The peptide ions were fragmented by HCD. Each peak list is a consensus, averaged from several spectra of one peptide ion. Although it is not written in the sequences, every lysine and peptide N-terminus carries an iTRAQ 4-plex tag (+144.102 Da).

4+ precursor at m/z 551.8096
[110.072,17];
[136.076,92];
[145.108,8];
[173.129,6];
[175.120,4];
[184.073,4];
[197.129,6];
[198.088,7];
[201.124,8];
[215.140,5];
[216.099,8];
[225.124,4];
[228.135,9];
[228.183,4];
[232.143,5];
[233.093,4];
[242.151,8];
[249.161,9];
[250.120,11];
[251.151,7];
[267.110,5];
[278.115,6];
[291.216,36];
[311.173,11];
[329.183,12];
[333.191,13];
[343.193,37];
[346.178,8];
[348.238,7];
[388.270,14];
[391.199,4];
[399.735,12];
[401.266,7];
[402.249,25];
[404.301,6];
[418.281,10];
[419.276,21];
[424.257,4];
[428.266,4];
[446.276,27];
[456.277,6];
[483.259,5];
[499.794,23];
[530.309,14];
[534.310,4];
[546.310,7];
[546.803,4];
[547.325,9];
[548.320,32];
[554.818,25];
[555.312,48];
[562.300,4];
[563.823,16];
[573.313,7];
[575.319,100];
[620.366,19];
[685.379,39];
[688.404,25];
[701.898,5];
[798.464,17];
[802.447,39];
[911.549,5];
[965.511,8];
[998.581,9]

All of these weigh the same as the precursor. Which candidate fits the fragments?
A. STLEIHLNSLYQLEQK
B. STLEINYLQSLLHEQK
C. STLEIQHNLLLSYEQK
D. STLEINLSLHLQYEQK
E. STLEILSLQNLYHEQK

B. For the b and y ions, the match counts are 8 for A, 21 for B, 8 for C, 10 for D and 10 for E.

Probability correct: 99%
Explained peaks: imm H (110.072), imm Y (136.076), cleaved tag (145.108), int(SL-CO) (173.129), int(TL-H2O) (197.129), int(QS-H2O) (198.088), int(SL) (201.124), int(TL) (215.140), int(QS) (216.099), int(IN) (228.135), b1 (232.143), int(LQ) (242.151), int(NY-CO) (250.120), int(LH) (251.151), int(HE) (267.110), int(NY) (278.115), y1 (291.216), int(LQS-H2O) (311.173), int(LQS) (329.183), b2 (333.191), y4++ (343.193), int(INY) (391.199), y5++ (399.735), y2-H2O (401.266), y2-NH3 (402.249), a3 (418.281), y2 (419.276), b3-H2O (428.266), b3 (446.276), y6++ (456.277), y7++ (499.794), y3-H2O (530.309), a4 (547.325), y3 (548.320), y8-H2O++ (554.818), y8-NH3++ (555.312), y8++ (563.823), b4 (575.319), y9++ (620.366), y4 (685.379), b5 (688.404), y10++ (701.898), y5 (798.464), b6 (802.447), y6 (911.549), b7 (965.511), y7 (998.581)